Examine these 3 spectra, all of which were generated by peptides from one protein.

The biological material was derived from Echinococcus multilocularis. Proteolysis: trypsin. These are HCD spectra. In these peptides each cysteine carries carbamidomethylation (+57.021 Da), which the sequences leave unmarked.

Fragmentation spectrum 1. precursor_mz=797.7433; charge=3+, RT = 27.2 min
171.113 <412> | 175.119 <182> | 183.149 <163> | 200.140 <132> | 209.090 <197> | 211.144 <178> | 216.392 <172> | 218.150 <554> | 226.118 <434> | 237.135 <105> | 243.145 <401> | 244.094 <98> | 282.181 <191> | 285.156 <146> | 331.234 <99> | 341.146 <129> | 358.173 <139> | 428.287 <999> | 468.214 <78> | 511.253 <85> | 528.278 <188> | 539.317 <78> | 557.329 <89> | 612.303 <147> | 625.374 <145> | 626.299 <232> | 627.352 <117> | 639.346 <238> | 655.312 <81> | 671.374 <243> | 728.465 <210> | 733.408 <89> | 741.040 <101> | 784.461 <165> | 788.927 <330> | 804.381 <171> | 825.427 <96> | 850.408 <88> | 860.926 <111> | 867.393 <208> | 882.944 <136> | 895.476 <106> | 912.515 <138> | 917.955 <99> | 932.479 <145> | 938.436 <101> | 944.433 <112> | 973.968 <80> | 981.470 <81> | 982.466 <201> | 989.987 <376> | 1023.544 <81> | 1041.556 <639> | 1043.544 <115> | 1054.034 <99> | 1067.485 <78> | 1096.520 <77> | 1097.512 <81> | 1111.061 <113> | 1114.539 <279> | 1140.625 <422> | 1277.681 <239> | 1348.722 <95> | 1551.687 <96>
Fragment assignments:
y2+ 218.150
y3+ 331.234
y4+ 428.287
y5+ 557.329
y6+ 671.374
y7+ 784.461
y8+ 912.515
y9+ 1041.556
y10+ 1140.625
y11+ 1277.681
y11++ 639.346
y12+ 1348.722
y15++ 825.427
y16++ 882.944
y17++ 932.479
y18++ 989.987
y19++ 1054.034
y20++ 1111.061
y20+++ 741.040
b2+ 171.113
b3+ 285.156
b5+ 528.278
b6+ 627.352
b11+ 1114.539
b12++ 626.299
b15++ 804.381
b16++ 860.926
b17++ 917.955
b18++ 982.466
y2-H2O+ 200.140
y5-H2O+ 539.317
y8-NH3+ 895.476
y9-H2O+ 1023.544
y18-NH3++ 981.470
b5-NH3+ 511.253
b11-H2O+ 1096.520
b11-NH3+ 1097.512
b18-NH3++ 973.968
internal PL-CO 183.149
internal PL 211.144
internal HV 237.135
internal NK 243.145
internal NE 244.094
internal PLA 282.181
internal NEP 341.146
internal NKD 358.173
Suggested sequence: AVNKDVDETAAHVEQINEPLAK
Estimated confidence: firm, 99%

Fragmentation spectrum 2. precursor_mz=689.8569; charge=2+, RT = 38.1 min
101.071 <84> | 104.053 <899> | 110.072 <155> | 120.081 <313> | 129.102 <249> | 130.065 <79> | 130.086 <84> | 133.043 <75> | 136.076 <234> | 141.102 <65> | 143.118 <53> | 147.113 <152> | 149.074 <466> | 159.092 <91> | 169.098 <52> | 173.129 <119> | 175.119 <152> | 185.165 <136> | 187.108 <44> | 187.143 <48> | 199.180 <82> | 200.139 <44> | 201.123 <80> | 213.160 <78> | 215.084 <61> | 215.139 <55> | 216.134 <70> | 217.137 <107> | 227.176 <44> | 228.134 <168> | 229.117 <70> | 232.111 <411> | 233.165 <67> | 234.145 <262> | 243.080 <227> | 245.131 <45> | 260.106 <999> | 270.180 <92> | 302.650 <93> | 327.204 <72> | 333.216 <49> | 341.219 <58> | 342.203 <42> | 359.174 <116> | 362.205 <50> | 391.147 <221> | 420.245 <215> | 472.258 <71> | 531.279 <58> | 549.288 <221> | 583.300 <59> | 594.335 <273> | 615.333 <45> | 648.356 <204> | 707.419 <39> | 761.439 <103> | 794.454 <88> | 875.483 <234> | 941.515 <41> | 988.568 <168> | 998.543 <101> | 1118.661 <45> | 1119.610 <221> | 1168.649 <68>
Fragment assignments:
y1+ 147.113
y2+ 234.145
y3+ 333.216
y4+ 420.245
y5+ 549.288
y6+ 648.356
y7+ 761.439
y8+ 875.483
y9+ 988.568
y10+ 1119.610
b2+ 260.106
b3+ 391.147
y1-H2O+ 129.102
y1-NH3+ 130.086
y2-H2O+ 216.134
y5-H2O+ 531.279
y11-H2O++ 615.333
b2-NH3+ 243.080
a2+ 232.111
internal SV-H2O 169.098
internal LV-CO 185.165
internal SV 187.108
internal LN-CO 200.139
internal VE-CO 201.123
internal LV 213.160
internal ML-CO 217.137
internal LN 228.134
internal VE 229.117
internal ML 245.131
internal NLV 327.204
internal LNL 341.219
internal LVE 342.203
internal MLN 359.174
internal MLNL 472.258
immonium Q 101.071
immonium M 104.053
Suggested sequence: MQMLNLVESVSK
Estimated confidence: firm, 99%

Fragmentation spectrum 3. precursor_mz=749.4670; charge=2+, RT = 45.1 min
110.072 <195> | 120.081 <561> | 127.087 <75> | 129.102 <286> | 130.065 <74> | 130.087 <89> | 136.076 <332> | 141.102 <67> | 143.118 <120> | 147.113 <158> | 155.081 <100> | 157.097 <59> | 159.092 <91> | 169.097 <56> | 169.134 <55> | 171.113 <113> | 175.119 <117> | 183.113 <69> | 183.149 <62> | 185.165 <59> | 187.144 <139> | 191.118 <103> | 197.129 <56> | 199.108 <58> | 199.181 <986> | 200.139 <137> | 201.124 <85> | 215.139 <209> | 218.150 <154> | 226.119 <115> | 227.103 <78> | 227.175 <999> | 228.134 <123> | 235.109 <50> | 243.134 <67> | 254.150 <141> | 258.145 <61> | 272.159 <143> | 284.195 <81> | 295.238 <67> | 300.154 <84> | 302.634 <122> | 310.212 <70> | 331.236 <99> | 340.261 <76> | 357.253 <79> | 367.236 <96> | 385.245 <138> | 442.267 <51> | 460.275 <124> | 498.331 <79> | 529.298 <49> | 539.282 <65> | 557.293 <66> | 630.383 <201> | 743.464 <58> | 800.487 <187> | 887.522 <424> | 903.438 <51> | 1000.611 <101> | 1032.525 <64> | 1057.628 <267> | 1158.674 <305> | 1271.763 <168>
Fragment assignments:
y1+ 147.113
y2+ 218.150
y3+ 331.236
y4+ 460.275
y6+ 630.383
y7+ 743.464
y8+ 800.487
y9+ 887.522
y10+ 1000.611
y11+ 1057.628
y12+ 1158.674
y13+ 1271.763
b2+ 227.175
b3+ 340.261
b5+ 498.331
y1-H2O+ 129.102
y1-NH3+ 130.087
y2-H2O+ 200.139
y2-NH3+ 201.124
y4-H2O+ 442.267
a2+ 199.181
internal GL-CO 143.118
internal GL 171.113
internal LT-CO 187.144
internal LT-H2O 197.129
internal LT 215.139
internal GLG 228.134
internal LE 243.134
internal LTG-H2O 254.150
internal GLS 258.145
internal LTG 272.159
internal LGL 284.195
internal GLE 300.154
internal LLTG 385.245
Suggested sequence: ILLTGLSGLGLEIAK
Estimated confidence: firm, 99%

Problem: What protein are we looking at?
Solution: E1 ubiquitin-activating enzyme (EmuJ_000711500, A0A068Y8K3).

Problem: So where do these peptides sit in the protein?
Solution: ILLTGLSGLGLEIAK (70-84), AVNKDVDETAAHVEQINEPLAK (372-393), MQMLNLVESVSK (1033-1044).

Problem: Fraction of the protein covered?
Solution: Sequence coverage is 5% (49 of 1085 residues).